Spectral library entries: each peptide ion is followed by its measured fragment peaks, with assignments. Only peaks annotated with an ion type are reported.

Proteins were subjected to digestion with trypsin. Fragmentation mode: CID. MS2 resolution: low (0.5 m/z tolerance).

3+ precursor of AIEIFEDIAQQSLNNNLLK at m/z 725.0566
```
314.0: 1732 (b3)
427.0: 2952 (b4)
574.1: 3782 (b5)
586.3: 3892 (y10(2+))
601.2: 3284 (y5)
621.7: 6416 (y11(2+))
678.3: 2350 (y12(2+))
703.0: 4128 (b6)
715.1: 10000 (y6)
716.3: 5547 (y6+i)
736.0: 1902 (y13(2+))
800.6: 3806 (y14(2+))
874.3: 6914 (y15(2+))
900.9: 1868 (b16(2+))
915.2: 4417 (y8)
930.7: 6343 (y16(2+))
957.4: 4314 (b17(2+))
994.7: 7090 (y17(2+))
1002.1: 2498 (b9)
1014.3: 4832 (b18(2+))
```
Estimated confidence: very high, 99%

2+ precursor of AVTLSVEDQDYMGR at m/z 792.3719
```
232.1: 1642 (y2)
363.0: 3423 (y3)
367.0: 1495 (b4-18)
454.1: 1144 (b5-18)
472.1: 1128 (b5)
526.0: 2646 (y4)
553.2: 2452 (b6-18)
571.1: 1312 (b6)
641.1: 2759 (y5)
642.0: 1142 (y5+i)
656.8: 1780 (y11(2+))
682.0: 1732 (b7-18)
700.2: 1642 (b7)
707.1: 7119 (y12(2+))
769.1: 1987 (y6)
770.0: 1070 (y6+i)
783.0: 2134 (prec-18(2+))
884.1: 4604 (y7)
885.1: 2627 (y7+i)
943.1: 1322 (b9)
1013.1: 10000 (y8)
1014.1: 6152 (y8+i)
1058.2: 1592 (b10)
1059.2: 1026 (b10+i)
1112.1: 2585 (y9)
1199.1: 3594 (y10)
1221.2: 1688 (b11)
1222.2: 957 (b11+i)
1334.3: 988 (b12-18)
1335.2: 935 (b12-18+i)
1352.2: 1360 (b12)
1353.2: 1096 (b12+i)
```
Estimated confidence: very high, 99%